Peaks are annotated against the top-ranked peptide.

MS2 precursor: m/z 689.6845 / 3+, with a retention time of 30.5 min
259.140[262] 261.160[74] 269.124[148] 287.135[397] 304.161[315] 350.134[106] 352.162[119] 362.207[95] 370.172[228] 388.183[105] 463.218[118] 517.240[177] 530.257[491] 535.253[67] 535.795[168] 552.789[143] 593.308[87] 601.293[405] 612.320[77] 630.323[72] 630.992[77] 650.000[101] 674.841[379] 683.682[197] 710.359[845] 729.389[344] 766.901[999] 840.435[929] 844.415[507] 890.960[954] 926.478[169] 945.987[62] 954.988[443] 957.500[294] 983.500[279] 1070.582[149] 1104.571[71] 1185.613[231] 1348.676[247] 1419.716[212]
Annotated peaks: y2+ at 304.161; y4+ at 530.257; y5+ at 601.293; y6+ at 729.389; y7+ at 844.415; y8+ at 957.500; y9+ at 1070.582; y9++ at 535.795; y10+ at 1185.613; y10++ at 593.308; y11+ at 1348.676; y11++ at 674.841; y12+ at 1419.716; y12++ at 710.359; y13++ at 766.901; y14++ at 840.435; y15++ at 890.960; y16++ at 926.478; y17++ at 954.988; y18++ at 983.500; b4+ at 287.135; b5+ at 388.183; b6+ at 535.253; y17-H2O++ at 945.987; b4-H2O+ at 269.124; b5-H2O+ at 370.172; b6-H2O+ at 517.240; b7-H2O+ at 630.323; a4+ at 259.140; precursor-H2O+++ at 683.682; int. FL at 261.160; int. AYD at 350.134; int. TFL at 362.207; int. LAYD at 463.218
Candidate peptides: {"TGGATFLAYDLIDKAPEER": "99%"}
Theoretical neutral mass: 2066.0320 Da | Explained intensity: 95% | Backbone bonds with an ion: 16 of 18 | Measured neutral mass: 2066.032 Da

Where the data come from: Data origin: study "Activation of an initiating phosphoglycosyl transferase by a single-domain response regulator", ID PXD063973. Derived from Myxococcus xanthus DK 1622. Sample conditions: strain: DK1622 background; material: cells. The proteins had been digested by trypsin. Acquired on Orbitrap Exploris 480 with HCD.